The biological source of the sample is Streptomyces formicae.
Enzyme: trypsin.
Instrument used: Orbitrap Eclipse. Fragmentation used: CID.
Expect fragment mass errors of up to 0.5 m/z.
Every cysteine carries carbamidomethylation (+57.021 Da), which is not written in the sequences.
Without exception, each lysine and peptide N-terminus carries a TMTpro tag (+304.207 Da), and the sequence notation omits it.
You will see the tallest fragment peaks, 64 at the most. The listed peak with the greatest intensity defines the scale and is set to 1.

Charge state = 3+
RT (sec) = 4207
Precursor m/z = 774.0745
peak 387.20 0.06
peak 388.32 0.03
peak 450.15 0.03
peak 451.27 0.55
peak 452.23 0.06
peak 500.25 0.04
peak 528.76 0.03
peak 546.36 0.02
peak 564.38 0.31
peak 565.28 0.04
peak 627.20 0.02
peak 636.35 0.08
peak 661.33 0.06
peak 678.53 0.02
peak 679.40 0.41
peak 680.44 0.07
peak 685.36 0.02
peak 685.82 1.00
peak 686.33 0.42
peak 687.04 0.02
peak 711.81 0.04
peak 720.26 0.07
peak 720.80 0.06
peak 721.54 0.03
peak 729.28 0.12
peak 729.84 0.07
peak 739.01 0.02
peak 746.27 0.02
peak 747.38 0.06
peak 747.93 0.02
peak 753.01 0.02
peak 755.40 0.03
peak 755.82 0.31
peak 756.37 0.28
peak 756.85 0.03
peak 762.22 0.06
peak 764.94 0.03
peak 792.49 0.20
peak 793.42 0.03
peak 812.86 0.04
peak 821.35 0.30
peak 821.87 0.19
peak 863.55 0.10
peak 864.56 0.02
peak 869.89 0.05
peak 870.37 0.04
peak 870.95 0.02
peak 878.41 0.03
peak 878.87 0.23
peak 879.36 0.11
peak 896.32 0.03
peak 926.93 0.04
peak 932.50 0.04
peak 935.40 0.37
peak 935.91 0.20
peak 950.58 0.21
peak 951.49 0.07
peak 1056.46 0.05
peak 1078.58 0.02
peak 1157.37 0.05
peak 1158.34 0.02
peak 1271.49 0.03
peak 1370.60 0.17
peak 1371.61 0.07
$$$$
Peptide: GDYQQCTNVSALDLK (99%)
Molecular formula: C87[13C]14H164N22[15N]4O33S
Precursor mass error: -0.4 ppm
Source protein: Pyrrolo-quinoline quinone repeat domain-containing protein (KY5_3345c, A0A291QA52)
Protein's organism: Streptomyces formicae
Order not fixed by the main ion series: G1-Q5, T7-N8
Matched peaks: y1 = 451.27; y1 M+1 = 452.23; y2-H2O = 546.36; y2 = 564.38; y2 M+1 = 565.28; b8++ = 636.35; y3 = 679.40; y3 M+1 = 680.44; b9++ = 685.82; b10++ = 729.28; b11-H2O++ = 755.82; b11++ = 764.94; y4 = 792.49; y4 M+1 = 793.42; b12++ = 821.35; y5 = 863.55; y5 M+1 = 864.56; b13-H2O++ = 869.89; b5-H2O = 878.41; b13++ = 878.87; b5 = 896.32; b14++ = 935.40; y6 = 950.58; y6 M+1 = 951.49; b6 = 1056.46; b8 = 1271.49; b9 = 1370.60; b9 M+1 = 1371.61